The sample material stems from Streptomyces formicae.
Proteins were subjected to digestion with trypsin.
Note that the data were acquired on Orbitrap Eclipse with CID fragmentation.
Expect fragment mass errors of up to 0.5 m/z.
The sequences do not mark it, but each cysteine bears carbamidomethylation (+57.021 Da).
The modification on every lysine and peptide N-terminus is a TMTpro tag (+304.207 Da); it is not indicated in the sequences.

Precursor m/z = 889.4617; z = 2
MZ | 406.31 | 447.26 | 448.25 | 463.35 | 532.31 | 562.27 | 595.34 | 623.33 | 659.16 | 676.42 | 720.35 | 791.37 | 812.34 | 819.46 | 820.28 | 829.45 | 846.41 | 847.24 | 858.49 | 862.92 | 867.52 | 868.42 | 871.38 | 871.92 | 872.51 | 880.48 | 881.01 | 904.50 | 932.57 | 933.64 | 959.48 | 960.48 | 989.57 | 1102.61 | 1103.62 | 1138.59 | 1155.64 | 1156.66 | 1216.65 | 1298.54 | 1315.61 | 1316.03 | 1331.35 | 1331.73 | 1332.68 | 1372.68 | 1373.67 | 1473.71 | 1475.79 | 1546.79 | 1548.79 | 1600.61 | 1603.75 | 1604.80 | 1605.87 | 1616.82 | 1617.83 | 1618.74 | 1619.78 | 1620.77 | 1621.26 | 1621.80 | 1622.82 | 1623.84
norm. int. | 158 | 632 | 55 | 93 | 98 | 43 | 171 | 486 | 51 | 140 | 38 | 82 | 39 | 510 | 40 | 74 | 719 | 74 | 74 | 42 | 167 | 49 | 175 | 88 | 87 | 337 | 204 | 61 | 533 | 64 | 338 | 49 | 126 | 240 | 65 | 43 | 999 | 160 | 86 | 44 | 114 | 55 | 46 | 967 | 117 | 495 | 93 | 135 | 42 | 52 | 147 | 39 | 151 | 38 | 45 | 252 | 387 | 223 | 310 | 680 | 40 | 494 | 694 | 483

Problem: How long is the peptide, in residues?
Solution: The peptide is 15 residues long.

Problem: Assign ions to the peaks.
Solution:
  447.26 y5
  562.27 y6
  676.42 y7
  846.41 y9
  959.48 y10
  1155.64 y12
  1315.61 y13
  1372.68 y14
  406.31 b1
  463.35 b2
  623.33 b3
  720.35 b4
  819.46 b5
  932.57 b6
  989.57 b7
  1102.61 b8
  1216.65 b9
  1331.73 b10
  1475.79 b12
  1603.75 b14
  829.45 y9-NH3
  1138.59 y12-NH3
  1298.54 y13-NH3
  595.34 a3
  791.37 a5
  904.50 a6
  880.48 precursor-H2O²⁺
  448.25 y5 isotope
  820.28 b5 isotope
  847.24 y9 isotope
  933.64 b6 isotope
  960.48 y10 isotope
  1103.62 b8 isotope
  1156.66 y12 isotope
  1332.68 b10 isotope
  1373.67 y14 isotope
  1604.80 b14 isotope

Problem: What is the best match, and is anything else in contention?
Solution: TGCPVIGINDSGGAR - 0.99